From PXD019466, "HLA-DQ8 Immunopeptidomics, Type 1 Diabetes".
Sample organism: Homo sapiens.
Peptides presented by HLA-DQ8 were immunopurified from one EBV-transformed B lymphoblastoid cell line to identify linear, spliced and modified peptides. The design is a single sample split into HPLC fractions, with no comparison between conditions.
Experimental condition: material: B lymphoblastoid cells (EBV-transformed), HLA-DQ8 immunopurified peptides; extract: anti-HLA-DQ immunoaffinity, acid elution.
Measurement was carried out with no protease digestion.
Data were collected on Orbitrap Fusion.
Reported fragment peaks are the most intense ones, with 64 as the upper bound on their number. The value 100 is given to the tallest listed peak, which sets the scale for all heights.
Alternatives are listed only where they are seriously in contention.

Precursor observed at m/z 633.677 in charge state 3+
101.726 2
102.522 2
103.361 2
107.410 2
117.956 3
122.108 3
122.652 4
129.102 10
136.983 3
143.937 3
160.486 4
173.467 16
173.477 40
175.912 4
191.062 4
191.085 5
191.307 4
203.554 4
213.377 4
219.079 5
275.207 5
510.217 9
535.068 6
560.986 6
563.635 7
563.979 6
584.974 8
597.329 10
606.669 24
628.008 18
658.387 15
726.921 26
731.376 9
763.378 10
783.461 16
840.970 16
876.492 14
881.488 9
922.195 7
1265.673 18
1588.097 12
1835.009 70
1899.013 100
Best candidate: M(ox)ADLHTARLENEKVKK (prob. 90%)
Mods: oxidation on M1
Molecular formula: C80H139N25O26S
Theoretical neutral mass: 1898.0044 Da
Backbone bonds with an ion: 7 of 15
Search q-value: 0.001
From protein: Tax1-binding protein 1 (TAX1BP1, Q86VP1)
Stretches of unproven order: T6-K13
Annotation: {"275.207": "y2", "658.387": "y11²⁺", "726.921": "y12²⁺", "783.461": "y13²⁺", "840.970": "y14²⁺", "560.986": "y14³⁺", "876.492": "y15²⁺", "219.079": "b2", "763.378": "b13²⁺", "129.102": "y1-H2O", "191.085": "a2", "1899.013": "parent"}